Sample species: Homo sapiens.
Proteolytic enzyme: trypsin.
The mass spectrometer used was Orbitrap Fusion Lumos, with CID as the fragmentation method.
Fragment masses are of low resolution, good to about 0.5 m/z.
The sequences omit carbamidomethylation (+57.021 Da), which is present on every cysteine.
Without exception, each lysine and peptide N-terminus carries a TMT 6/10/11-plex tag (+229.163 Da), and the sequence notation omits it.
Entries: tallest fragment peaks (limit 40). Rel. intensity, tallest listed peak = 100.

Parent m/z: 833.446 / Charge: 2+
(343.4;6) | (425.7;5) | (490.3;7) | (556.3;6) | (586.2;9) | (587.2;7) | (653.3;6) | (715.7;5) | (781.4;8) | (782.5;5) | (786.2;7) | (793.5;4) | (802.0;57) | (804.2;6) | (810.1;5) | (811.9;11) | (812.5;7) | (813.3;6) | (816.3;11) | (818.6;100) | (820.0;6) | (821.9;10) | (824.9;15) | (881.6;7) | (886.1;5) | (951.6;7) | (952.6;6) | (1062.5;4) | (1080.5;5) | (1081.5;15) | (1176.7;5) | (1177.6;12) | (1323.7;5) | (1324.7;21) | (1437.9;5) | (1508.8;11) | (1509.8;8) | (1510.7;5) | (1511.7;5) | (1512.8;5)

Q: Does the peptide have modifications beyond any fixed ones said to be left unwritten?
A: No, none to report.

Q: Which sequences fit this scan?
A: LFYQVAEYTFR
ID confidence: firm
Lower-ranked matches: -

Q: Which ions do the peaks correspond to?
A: 586.2: y(4); 781.4: b(4); 786.2: y(6); 951.6: b(6); 490.3: b(2); 653.3: b(3); 343.4: b(1); 1080.5: b(7); 1176.7: y(9); 1323.7: y(10); 782.5: b(4) isotope; 1062.5: b(7)-H2O